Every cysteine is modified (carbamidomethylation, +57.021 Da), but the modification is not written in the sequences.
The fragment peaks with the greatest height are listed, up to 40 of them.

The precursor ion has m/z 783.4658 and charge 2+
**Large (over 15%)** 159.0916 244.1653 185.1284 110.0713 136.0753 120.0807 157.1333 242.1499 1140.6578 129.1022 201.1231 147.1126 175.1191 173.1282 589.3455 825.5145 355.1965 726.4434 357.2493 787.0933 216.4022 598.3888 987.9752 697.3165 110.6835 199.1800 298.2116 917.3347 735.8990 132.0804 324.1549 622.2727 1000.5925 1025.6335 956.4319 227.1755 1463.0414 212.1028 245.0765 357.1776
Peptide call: LALQDSLVQILQPK, 0.99
Elemental formula: C71H124N18O21
Calculated mass: 1564.9188 Da
Precursor error: -1.1 ppm
Cleavages seen: 9 of 13
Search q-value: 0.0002
From protein: SRP receptor subunit alpha (srpra, A0A8C4EMB8)
Residues: 405-418
Residues the ladder does not order: L1-A2, S6-L7, I10-Q12
Peak labels: 147.1126: y1 | 244.1653: y2 | 598.3888: y5 | 726.4434: y6 | 825.5145: y7 | 1025.6335: y9 | 1140.6578: y10 | 185.1284: b2 | 298.2116: b3 | 129.1022: y1-H2O | 355.1965: y3-NH3 | 157.1333: a2 | 357.1776: internal-LQD

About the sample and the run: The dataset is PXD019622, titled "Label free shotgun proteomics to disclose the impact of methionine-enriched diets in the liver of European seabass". Sample organism: Dicentrarchus labrax. Protease used: trypsin. Tandem mass spectra were obtained on Q Exactive.